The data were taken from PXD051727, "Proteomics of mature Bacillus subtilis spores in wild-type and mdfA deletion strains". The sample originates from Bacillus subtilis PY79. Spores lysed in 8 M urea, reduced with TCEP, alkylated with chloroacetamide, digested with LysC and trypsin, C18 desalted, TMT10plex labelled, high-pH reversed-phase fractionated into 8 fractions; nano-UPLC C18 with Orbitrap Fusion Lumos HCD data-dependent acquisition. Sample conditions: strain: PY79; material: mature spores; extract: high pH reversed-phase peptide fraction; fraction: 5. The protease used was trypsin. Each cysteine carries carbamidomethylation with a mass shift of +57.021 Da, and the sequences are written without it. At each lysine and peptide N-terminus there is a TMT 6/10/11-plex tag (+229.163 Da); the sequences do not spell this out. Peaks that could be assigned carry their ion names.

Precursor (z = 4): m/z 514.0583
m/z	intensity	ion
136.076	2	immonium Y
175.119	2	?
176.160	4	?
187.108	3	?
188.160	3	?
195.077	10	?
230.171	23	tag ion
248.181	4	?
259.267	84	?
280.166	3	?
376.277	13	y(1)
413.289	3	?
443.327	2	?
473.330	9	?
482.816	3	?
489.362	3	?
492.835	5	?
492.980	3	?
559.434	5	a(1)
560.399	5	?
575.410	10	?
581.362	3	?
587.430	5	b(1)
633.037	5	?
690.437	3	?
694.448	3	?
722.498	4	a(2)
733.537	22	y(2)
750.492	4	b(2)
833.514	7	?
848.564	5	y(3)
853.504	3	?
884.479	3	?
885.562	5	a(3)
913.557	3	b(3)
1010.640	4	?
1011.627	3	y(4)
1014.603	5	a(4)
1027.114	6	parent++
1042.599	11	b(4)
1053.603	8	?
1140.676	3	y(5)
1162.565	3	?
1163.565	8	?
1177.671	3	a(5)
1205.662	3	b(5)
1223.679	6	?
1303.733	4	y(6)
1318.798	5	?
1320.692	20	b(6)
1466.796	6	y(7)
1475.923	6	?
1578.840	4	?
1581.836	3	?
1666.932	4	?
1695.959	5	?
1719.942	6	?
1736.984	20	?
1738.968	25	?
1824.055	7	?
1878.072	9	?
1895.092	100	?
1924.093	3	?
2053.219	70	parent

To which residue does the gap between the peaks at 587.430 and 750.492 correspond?
Spacing 163.062 -> tyrosine (Y), residue mass 163.063.

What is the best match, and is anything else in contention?
* KYYEYDKK - 99%